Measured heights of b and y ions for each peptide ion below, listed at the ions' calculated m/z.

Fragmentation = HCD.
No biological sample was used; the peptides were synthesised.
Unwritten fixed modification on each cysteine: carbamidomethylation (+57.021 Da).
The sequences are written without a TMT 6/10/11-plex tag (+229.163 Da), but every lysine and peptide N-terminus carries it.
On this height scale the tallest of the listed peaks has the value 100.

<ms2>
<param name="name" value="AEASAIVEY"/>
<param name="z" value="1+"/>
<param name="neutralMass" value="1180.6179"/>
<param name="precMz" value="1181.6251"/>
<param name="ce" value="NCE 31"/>
<mzs>301.207 430.250 501.287 588.319 659.356 772.440 871.509 1000.551</mzs>
<intensities>8.00 24.00 21.00 42.99 100.00 85.01 40.99 26.00</intensities>
<label>"b1" "b2" "b3" "b4" "b5" "b6" "b7" "b8"</label>
</ms2>

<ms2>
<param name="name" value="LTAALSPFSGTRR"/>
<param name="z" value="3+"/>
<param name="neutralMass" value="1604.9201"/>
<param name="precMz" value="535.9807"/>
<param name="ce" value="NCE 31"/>
<mzs>175.119 245.148 288.664 343.254 410.725 454.241 489.289 510.783 515.339 546.301 576.321 581.820 586.376 632.344 699.460 716.411 723.390 786.492 820.442 907.474</mzs>
<intensities>49.00 5.00 8.00 15.00 96.00 34.01 7.00 8.00 31.01 6.00 20.00 6.00 100.00 36.01 68.99 50.00 10.00 81.98 33.01 6.00</intensities>
<label>"y1" "y4^2" "y5^2" "b1" "y7^2" "y8^2" "y4" "y9^2" "b3" "y10^2" "y5" "y11^2" "b4" "y12^2" "b5" "b12^2" "y6" "b6" "y7" "y8"</label>
</ms2>

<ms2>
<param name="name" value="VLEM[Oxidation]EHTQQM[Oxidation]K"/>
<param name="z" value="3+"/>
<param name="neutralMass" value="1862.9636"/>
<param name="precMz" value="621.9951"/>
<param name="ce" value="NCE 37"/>
<mzs>262.159 326.189 329.239 376.276 390.218 440.742 442.323 492.755 509.271 523.311 543.279 571.365 607.308 651.370 718.401 779.428 847.443 880.476 984.502 1085.550</mzs>
<intensities>3.51 3.51 57.91 84.23 3.51 7.02 40.36 66.65 19.30 38.60 47.36 100.00 24.56 54.39 26.32 43.85 71.92 36.84 10.53 5.26</intensities>
<label>"y2^2" "y3^2" "b1" "y1" "y4^2" "y5^2" "b2" "b6^2" "y6^2" "y2" "b7^2" "b3" "b8^2" "y3" "b4" "y4" "b5" "y5" "b6" "b7"</label>
</ms2>

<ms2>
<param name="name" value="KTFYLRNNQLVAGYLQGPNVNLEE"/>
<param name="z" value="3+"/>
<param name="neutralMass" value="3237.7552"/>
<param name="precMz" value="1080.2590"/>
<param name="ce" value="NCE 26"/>
<mzs>277.103 390.187 504.230 691.421 748.443 812.472 814.394 869.014 871.416 918.548 954.067 982.578 999.474 1064.109 1112.558 1120.651 1184.681 1213.191 1318.739 1332.643 1368.274 1403.680</mzs>
<intensities>6.00 3.00 7.00 2.00 4.00 9.00 9.00 26.00 28.00 60.99 28.00 24.00 11.00 45.00 6.00 54.00 100.00 35.01 11.00 3.00 25.00 3.00</intensities>
<label>"y2" "y3" "y4" "b7^2" "b8^2" "b9^2" "y7" "b10^2" "y8" "b11^2" "b12^2" "b13^2" "y9" "b14^2" "y10" "b15^2" "b16^2" "b17^2" "b19^2" "y12" "b20^2" "y13"</label>
</ms2>

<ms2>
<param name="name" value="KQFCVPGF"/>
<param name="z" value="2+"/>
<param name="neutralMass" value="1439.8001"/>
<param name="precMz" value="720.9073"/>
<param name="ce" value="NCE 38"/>
<mzs>166.086 223.108 320.160 419.229 511.797 561.331 587.428 638.368 715.487 862.555 1022.586 1121.654</mzs>
<intensities>3.00 5.00 33.01 2.00 100.00 17.00 11.00 2.00 7.00 6.00 13.00 3.00</intensities>
<label>"y1" "y2" "y3" "y4" "b4^2" "b5^2" "b1" "b7^2" "b2" "b3" "b4" "b5"</label>
</ms2>

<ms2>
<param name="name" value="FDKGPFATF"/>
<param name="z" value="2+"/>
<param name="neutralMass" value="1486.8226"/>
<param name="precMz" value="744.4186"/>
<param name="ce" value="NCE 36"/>
<mzs>166.086 267.134 377.239 453.776 492.266 502.302 575.837 582.292 611.355 661.879 849.523 906.545 996.572 1111.599 1150.666 1221.703</mzs>
<intensities>9.00 9.00 11.00 25.00 66.99 17.00 100.00 3.00 74.02 32.01 10.00 7.00 35.01 17.00 7.00 2.00</intensities>
<label>"y1" "y2" "b1" "b4^2" "b2" "b5^2" "b6^2" "y5" "b7^2" "b8^2" "b3" "b4" "y7" "y8" "b6" "b7"</label>
</ms2>